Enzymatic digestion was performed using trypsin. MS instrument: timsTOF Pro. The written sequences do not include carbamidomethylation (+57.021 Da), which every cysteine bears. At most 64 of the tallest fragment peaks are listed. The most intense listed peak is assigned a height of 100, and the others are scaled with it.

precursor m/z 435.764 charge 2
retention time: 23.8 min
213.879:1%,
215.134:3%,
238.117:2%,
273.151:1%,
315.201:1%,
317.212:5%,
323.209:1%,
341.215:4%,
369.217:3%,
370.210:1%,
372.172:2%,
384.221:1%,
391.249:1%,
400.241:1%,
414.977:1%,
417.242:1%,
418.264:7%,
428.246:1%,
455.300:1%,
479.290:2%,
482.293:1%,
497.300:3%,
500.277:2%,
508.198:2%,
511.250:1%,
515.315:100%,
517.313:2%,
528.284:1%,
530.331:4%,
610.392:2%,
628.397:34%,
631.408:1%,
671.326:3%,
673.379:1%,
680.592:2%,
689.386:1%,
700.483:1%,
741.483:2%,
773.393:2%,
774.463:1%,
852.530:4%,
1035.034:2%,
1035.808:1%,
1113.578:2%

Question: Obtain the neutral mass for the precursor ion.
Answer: 869.513 Da, from (m/z − 1.00728) × 2.

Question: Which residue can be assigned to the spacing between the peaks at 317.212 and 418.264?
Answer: A residue mass of 101.048, that of threonine (T), matches the observed gap of 101.052.

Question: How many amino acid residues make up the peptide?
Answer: 8 residues long.

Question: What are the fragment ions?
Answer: [(215.134, "a2"), (317.212, "y3"), (418.264, "y4"), (497.300, "y5-H2O"), (515.315, "y5"), (610.392, "y6-H2O"), (628.397, "y6"), (741.483, "y7")]

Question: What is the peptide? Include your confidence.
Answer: EIIPTGLK
ID confidence: secure